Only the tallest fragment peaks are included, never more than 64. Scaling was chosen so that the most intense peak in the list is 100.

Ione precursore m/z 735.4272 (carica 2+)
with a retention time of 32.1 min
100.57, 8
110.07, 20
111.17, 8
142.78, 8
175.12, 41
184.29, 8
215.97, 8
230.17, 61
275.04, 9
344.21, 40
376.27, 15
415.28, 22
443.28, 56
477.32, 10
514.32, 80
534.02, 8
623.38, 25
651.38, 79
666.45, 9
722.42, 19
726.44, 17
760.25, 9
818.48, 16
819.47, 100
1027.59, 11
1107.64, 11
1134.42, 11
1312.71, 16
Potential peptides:
- [TMT6plex]-NVAHPASSTK[TMT6plex] (almost certain)
Mods: a TMT 6/10/11-plex tag on the N-terminus and a TMT 6/10/11-plex tag on K10; Chemical formula: C58[13C]8H110N16[15N]2O19; Monoisotopic mass: 1468.8404 Da; Precursor error: -0.4 ppm; Intensity explained: 76%; Bonds covered: 8 of 9; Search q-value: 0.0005; Specificity: one end was not made by the enzyme; Residues the ladder does not order: none
Ions assigned:
mz,ion
819.47,b6
514.32,b3
651.38,b4
230.17,intact tag
443.28,b2
344.21,b1
623.38,a4
415.28,a2
110.07,H immonium
722.42,y5
726.44,precursor-H2O(2+)
376.27,y1
1027.59,y8
477.32,y2

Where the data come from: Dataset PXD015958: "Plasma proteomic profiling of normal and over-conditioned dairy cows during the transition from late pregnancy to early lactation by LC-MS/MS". The origin of the sample is Bos taurus. The proteins were cleaved with trypsin. Which instrument? Q Exactive Plus.